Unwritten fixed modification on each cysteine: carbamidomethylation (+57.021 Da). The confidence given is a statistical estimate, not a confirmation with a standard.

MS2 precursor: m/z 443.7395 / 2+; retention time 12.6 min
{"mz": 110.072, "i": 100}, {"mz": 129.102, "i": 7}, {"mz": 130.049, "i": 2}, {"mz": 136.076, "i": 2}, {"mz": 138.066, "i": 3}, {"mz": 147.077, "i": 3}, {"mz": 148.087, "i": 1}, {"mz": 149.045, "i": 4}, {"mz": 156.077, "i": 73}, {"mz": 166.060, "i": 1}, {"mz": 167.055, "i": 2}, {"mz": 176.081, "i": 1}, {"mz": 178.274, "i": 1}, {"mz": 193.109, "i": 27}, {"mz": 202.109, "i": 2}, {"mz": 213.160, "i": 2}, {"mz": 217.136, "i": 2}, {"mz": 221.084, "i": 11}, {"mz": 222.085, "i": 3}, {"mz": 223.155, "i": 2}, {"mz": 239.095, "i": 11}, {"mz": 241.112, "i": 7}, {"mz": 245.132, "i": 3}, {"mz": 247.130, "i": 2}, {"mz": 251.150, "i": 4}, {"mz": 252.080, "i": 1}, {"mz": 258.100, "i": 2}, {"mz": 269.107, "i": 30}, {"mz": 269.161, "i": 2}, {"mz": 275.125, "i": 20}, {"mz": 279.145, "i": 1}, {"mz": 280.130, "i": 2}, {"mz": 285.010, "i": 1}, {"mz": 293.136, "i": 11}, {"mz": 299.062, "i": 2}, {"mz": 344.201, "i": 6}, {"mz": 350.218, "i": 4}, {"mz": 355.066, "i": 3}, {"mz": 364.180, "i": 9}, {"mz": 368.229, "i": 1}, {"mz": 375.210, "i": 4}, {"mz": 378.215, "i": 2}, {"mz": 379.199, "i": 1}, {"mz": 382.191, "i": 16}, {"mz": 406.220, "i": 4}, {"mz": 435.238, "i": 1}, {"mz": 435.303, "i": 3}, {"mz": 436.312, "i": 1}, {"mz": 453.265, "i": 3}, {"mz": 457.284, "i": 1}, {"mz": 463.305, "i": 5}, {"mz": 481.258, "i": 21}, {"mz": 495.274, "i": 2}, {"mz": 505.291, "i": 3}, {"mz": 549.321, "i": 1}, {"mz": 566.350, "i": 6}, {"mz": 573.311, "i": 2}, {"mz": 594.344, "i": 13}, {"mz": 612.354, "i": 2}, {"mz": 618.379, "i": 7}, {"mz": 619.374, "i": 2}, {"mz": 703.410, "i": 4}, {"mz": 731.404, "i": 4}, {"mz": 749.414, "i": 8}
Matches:
#1 HMIVIHH, probability 0.99
Formula: C40H63N13O8S
Calculated monoisotopic mass: 885.4643 Da
Explained intensity: 77%
Bonds covered: 6 of 6
Protein: Semenogelin-2 (SEMG2, Q02383)
Residues: 124-130
Taxon: Homo sapiens
Neutral mass: 885.464 Da
Annotated peaks: [(110.07, "imm. H"), (138.07, "y1-H2O"), (156.08, "y1"), (213.16, "int(IV)"), (217.14, "int(MI-CO)"), (223.16, "int(IH-CO)"), (241.11, "a2"), (245.13, "int(MI)"), (251.15, "int(IH)"), (269.11, "b2"), (275.13, "y2-H2O"), (293.14, "y2"), (344.20, "int(MIV)"), (350.22, "int(VIH)"), (364.18, "b3-H2O"), (375.21, "y6 2+"), (382.19, "b3"), (406.22, "y3"), (453.27, "a4"), (457.28, "int(MIVI)"), (463.31, "int(IVIH)"), (481.26, "b4"), (505.29, "y4"), (566.35, "a5"), (594.34, "b5"), (618.38, "y5"), (703.41, "a6"), (731.40, "b6"), (749.41, "y6")]

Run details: Derived from Homo sapiens. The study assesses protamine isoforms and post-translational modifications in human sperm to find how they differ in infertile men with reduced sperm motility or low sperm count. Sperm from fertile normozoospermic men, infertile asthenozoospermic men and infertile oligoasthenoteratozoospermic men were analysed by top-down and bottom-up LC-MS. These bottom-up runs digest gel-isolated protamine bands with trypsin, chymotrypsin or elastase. Experimental condition: material: sperm; extract: acid-extracted protamines, gel bands of protamine 1 and 2. Proteins were cut into peptides with chymotrypsin. Which instrument? Orbitrap Fusion Lumos.